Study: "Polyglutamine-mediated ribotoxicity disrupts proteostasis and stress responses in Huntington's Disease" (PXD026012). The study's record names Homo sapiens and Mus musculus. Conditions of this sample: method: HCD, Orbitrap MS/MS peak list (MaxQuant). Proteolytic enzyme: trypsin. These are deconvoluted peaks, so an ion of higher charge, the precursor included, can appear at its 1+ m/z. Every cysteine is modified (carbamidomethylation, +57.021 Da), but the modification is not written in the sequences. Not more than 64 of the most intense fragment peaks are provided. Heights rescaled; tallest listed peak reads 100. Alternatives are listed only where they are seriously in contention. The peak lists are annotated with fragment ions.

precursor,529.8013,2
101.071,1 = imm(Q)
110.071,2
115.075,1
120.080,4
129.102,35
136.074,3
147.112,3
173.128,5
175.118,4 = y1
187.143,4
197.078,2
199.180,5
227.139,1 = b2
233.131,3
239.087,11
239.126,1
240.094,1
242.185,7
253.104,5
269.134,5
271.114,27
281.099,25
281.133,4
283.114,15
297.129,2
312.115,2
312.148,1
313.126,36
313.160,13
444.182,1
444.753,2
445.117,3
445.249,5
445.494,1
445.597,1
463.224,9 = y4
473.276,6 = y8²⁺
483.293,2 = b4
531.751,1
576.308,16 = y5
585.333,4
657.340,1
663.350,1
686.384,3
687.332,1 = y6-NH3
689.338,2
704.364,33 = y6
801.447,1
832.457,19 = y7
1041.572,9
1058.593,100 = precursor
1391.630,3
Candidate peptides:
1) [Acetyl]-ALKQISSNR (99%)
Mods: acetylation on the N-terminus; Calculated monoisotopic mass: 1057.5880 Da; From protein: S-formylglutathione hydrolase (Esd, Q9R0P3); Organism: Mus musculus; Measured neutral mass: 1057.588 Da